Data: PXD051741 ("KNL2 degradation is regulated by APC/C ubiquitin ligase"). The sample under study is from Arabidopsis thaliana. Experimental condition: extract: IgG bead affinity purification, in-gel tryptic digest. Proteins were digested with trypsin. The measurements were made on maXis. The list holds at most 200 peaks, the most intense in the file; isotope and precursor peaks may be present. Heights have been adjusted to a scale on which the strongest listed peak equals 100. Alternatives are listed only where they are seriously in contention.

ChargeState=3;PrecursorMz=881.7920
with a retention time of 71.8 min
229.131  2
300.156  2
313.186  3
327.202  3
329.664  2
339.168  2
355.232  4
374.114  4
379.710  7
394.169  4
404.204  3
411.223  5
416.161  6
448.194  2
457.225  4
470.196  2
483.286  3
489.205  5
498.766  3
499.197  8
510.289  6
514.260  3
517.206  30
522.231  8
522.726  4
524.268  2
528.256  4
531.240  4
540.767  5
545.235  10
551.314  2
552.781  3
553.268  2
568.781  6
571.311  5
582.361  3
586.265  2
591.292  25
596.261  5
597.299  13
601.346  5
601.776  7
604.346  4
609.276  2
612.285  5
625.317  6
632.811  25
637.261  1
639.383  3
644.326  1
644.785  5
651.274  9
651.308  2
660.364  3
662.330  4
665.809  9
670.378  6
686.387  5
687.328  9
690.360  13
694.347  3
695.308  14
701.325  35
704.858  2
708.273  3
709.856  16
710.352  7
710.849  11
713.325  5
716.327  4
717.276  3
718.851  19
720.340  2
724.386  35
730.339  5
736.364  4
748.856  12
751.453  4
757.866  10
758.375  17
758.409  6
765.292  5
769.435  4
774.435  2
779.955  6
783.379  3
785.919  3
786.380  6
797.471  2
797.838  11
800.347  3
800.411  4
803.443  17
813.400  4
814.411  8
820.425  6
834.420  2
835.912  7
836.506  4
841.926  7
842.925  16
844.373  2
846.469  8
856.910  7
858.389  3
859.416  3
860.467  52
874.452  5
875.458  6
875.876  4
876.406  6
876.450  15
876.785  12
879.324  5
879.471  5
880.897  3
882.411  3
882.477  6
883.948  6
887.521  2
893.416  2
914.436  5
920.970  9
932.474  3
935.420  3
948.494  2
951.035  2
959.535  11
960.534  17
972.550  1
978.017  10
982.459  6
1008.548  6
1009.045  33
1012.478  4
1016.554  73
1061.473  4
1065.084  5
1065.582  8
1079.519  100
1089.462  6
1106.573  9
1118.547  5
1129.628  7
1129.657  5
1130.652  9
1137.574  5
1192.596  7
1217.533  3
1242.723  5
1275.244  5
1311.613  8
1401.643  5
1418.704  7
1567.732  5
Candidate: YFHSN(deam)DNPIIAGALLGVGIVNC(cam)GIK [fair]; else YFHSNDN(deam)PIIAGALLGVGIVNC(cam)GIK [speculative]
From protein: 26S proteasome non-ATPase regulatory subunit 2 homolog A (RPN1A, Q9SIV2)
Location: 437-461
Taxon: Arabidopsis thaliana
Precursor neutral mass: 2642.354 Da
Fragment matches, taking the likeliest candidate: IAGA internal (313.19); IVN internal (327.20); IIAG internal (355.23); b3 (448.19); b9(2+) (545.24); y5 (591.29); b10(2+) (601.78); b12(2+) (665.81); y6 (690.36); b13(2+) (701.33); b14-H2O(2+) (748.86); b14(2+) (757.87); b14(2+) M+1 (758.38); b6 (765.29); y16-NH3(2+) (769.44); y7 (803.44); b15(2+) (814.41); b16(2+) (842.93); y8 (860.47); b7 (879.32); b17-NH3(2+) (883.95); b18(2+) (920.97); y9 (959.54); y10 (1016.55); a9 (1061.47); b9 (1089.46); y11 (1129.63); b23(2+) (1192.60); y12 (1242.72); b13 (1401.64)